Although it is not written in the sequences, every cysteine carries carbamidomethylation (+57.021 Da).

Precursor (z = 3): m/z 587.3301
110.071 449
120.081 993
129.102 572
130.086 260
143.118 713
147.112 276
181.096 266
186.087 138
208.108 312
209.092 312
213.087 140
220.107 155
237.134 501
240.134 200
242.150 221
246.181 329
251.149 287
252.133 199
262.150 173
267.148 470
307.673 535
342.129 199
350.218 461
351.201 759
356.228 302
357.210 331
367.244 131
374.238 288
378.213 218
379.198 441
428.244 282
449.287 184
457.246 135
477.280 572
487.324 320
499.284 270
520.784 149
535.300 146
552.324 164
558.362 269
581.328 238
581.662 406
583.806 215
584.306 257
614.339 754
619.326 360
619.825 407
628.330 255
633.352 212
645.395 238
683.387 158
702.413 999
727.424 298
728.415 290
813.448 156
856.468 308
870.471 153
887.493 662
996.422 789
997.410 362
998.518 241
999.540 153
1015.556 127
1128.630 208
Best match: QPAVVHLQGQGSAIQVK
Match confidence: high, 99%
Molecular formula: C77H130N24O23
Calculated mass: 1758.9741 Da
Mass error: -3.2 ppm
Bonds covered: 11 of 16
From protein: Ectodysplasin-A (EDA, Q92838)
Residues the ladder does not order: Q1-V5, G9-Q10
Annotated peaks: {"y(1)": 147.112, "y(2)": 246.181, "y(3)": 374.238, "y(4)": 487.324, "y(5)": 558.362, "y(6)": 645.395, "y(7)": 702.413, "y(9)": 887.493, "y(10)": 1015.556, "y(11)": 1128.630, "y(12)²⁺": 633.352, "y(1)-H2O": 129.102, "y(1)-NH3": 130.086, "y(3)-H2O": 356.228, "y(3)-NH3": 357.210, "y(8)-NH3": 813.448, "y(9)-NH3": 870.471, "y(10)-NH3": 998.518, "b(2)-H2O": 208.108, "b(2)-NH3": 209.092, "b(4)-H2O": 378.213, "b(4)-NH3": 379.198, "b(5)-H2O": 477.280, "b(6)-H2O": 614.339, "b(6)-H2O²⁺": 307.673, "b(7)-H2O": 727.424, "b(7)-NH3": 728.415, "b(8)-NH3": 856.468, "b(8)-H2O²⁺": 428.244, "b(9)-NH3²⁺": 457.246, "b(10)-H2O²⁺": 520.784, "b(13)-H2O²⁺": 628.330, "precursor-H2O³⁺": 581.328, "precursor-NH3³⁺": 581.662, "internal QG": 186.087, "internal VH": 237.134, "internal LQ": 242.150, "internal HL": 251.149, "internal VHL": 350.218, "internal VVHL": 449.287, "H immonium": 110.071}

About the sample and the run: Sample origin: Homo sapiens. Fragmentation: HCD.